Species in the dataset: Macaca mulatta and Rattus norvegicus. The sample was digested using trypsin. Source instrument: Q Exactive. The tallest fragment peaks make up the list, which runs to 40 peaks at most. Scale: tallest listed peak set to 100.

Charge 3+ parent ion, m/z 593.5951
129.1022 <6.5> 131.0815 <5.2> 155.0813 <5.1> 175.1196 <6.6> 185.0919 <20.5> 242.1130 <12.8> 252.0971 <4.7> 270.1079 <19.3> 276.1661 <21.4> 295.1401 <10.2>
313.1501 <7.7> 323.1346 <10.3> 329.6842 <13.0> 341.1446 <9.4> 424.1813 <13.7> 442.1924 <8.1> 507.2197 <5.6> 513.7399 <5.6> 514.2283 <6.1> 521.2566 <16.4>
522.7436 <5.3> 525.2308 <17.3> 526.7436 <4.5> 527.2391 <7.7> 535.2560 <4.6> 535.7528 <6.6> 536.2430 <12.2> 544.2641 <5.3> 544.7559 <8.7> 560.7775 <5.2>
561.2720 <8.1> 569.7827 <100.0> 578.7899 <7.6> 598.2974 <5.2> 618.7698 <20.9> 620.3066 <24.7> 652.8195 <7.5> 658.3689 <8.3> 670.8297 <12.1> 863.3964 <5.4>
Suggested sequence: (-17.03)-QASATTPGQES(+79.97)PRETR, 99%
Precursor error: +0.1 ppm; Share of listed intensity explained: 67%; Protein's organism: Macaca mulatta; Observed mass: 1777.763 Da; Stretches of unproven order: Q1-S3, P7-S11, P12-E14
Fragment matches: a2 at 155.0813; y1 at 175.1196; a3 at 242.1130; b3-H2O at 252.0971; b3 at 270.1079; y2 at 276.1661; a4 at 313.1501; b4-H2O at 323.1346; y5^2+ at 329.6842; b4 at 341.1446; b5-H2O at 424.1813; b5 at 442.1924; y9-H3PO4^2+ at 521.2566; b6-H2O at 525.2308; y10-H3PO4^2+ at 569.7827; y10^2+ at 618.7698; y11-H3PO4^2+ at 620.3066; y12-H3PO4^2+ at 670.8297